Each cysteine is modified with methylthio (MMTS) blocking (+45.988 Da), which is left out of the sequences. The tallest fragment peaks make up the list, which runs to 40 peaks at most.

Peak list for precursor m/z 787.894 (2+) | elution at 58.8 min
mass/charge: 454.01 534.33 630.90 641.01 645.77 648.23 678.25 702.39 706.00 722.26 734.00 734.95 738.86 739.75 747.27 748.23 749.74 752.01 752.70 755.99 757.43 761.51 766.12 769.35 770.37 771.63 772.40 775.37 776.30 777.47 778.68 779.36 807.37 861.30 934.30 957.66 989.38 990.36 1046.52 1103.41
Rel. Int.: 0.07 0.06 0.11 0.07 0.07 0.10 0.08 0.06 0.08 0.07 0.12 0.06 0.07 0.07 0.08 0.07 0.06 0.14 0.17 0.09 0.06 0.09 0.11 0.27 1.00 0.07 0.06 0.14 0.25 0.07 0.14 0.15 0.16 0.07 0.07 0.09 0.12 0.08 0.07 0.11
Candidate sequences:
1. DGVTVIENVNSWNK (0.90)
Modifications: none
Intensity explained: 13%
Cleavages seen: 5 of 13
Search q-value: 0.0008
Source protein: Carboxypeptidase (ctsa-2, Q94269)
Position in protein: 100-113
Precursor neutral mass: 1573.773 Da
Order not fixed by the main ion series: D1-V5, I6-E7, S11-K14
Ion assignments:
* 454.01 = b5-H2O
* 534.33 = y4
* 648.23 = y5
* 747.27 = y6
* 778.68 = precursor-H2O++
* 861.30 = y7
* 1103.41 = y9

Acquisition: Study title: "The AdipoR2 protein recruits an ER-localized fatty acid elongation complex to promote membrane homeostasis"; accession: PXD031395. The study covers Caenorhabditis elegans and Homo sapiens. Sample conditions: material: whole worms; genotype: HA::PAQR-2 (endogenous tag); extract: anti-HA immunoprecipitate; method: Orbitrap Fusion, CID ion trap. The digest was prepared with trypsin. MS2 fragmentation method: CID. Expect fragment mass errors of up to 0.5 m/z.